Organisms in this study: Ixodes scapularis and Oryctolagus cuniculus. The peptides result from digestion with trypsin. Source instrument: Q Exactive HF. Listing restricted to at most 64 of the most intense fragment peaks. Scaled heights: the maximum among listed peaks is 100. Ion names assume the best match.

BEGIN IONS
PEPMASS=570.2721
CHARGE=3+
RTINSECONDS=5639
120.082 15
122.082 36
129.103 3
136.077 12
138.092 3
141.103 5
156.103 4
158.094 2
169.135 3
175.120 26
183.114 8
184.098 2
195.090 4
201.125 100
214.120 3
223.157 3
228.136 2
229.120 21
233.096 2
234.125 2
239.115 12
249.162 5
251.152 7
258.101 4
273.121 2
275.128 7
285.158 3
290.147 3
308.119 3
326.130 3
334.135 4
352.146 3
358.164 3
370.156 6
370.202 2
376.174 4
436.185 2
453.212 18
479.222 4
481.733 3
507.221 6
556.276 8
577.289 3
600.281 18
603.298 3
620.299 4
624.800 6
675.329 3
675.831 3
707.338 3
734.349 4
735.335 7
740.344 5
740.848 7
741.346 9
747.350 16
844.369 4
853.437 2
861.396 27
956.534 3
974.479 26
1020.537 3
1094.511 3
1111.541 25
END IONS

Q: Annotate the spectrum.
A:
m/z 120.082: F immonium
m/z 136.077: Y immonium
m/z 158.094: y1-17
m/z 175.120: y1
m/z 201.125: a2
m/z 223.157: internal-HL-28
m/z 228.136: internal-LN
m/z 229.120: b2
m/z 233.096: internal-MT
m/z 239.115: internal-TH
m/z 251.152: internal-HL
m/z 273.121: y2-17
m/z 275.128: internal-HH
m/z 290.147: y2
m/z 352.146: internal-MTH-18
m/z 358.164: internal-THH-18
m/z 370.156: internal-MTH
m/z 376.174: internal-THH
m/z 436.185: y3-17
m/z 453.212: y3
m/z 481.733: b8^2
m/z 507.221: internal-MTHH
m/z 556.276: y8^2
m/z 600.281: y4
m/z 624.800: y9^2
m/z 675.329: y10^2
m/z 675.831: y10^2 iso1
m/z 707.338: a6
m/z 735.335: b6
m/z 740.848: y11^2
m/z 741.346: y11^2 iso1
m/z 747.350: y5
m/z 844.369: y6-17
m/z 861.396: y6
m/z 974.479: y7
m/z 1094.511: y8-17
m/z 1111.541: y8

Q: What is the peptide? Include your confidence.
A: DLMTHHLNFFYDR 99%

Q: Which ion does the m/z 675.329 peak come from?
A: Ion: y10^2. m/z: 675.329. Corresponds to the last 10 residues (THHLNFFYDR), charge 2+.

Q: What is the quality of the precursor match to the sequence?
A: Using the theoretical m/z of 570.2682, one obtains an error of +6.8 ppm.